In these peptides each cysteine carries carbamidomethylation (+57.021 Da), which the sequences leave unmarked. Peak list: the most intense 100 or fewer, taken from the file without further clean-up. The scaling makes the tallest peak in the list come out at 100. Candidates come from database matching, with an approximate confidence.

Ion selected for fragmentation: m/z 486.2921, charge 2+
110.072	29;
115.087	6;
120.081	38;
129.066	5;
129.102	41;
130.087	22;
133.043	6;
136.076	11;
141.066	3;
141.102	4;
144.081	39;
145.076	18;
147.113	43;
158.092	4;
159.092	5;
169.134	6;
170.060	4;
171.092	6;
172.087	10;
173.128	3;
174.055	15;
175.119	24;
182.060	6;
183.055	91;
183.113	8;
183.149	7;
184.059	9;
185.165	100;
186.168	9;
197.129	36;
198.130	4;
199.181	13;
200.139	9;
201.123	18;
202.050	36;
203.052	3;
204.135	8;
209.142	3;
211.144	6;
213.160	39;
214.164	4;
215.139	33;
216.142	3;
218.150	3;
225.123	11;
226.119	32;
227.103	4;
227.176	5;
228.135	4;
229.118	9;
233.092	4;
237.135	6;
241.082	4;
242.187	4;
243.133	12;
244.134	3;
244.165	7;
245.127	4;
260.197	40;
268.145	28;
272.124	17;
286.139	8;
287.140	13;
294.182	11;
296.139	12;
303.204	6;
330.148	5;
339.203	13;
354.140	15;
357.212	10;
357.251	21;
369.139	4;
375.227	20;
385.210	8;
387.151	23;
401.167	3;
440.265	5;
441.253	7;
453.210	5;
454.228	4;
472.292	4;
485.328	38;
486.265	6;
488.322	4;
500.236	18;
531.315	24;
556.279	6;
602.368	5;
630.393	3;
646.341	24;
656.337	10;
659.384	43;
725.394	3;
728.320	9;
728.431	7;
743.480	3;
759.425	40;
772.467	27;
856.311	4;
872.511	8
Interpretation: VLLDGVDIK
Estimated confidence: 0.99
Formula: C44H78N10O14
Intensity explained: 33%
Stretches of unproven order: G5-V6
Fragment ions: 147.113 [y1] | 260.197 [y2] | 375.227 [y3] | 531.315 [y5] | 646.341 [y6] | 759.425 [y7] | 872.511 [y8] | 213.160 [b2] | 129.102 [y1-H2O] | 130.087 [y1-NH3] | 242.187 [y2-H2O] | 357.212 [y3-H2O] | 185.165 [a2] | 272.124 [int DGV] | 286.139 [int LDG] | 385.210 [int LDGV] | 387.151 [int DGVD] | 186.168 [a2 isotope] | 214.164 [b2 isotope]

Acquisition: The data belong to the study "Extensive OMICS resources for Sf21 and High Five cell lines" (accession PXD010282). Species in the dataset: Spodoptera frugiperda and Trichoplusia ni. Sample conditions: strain: Sf21; material: cells; extract: tryptic peptides, high pH reversed-phase prefractionated; method: MaxQuant Andromeda peak list, HCD FTMS. Protein cleavage by trypsin. Fragment m/z values are singly charged equivalents where a charge could be assigned, and as recorded otherwise.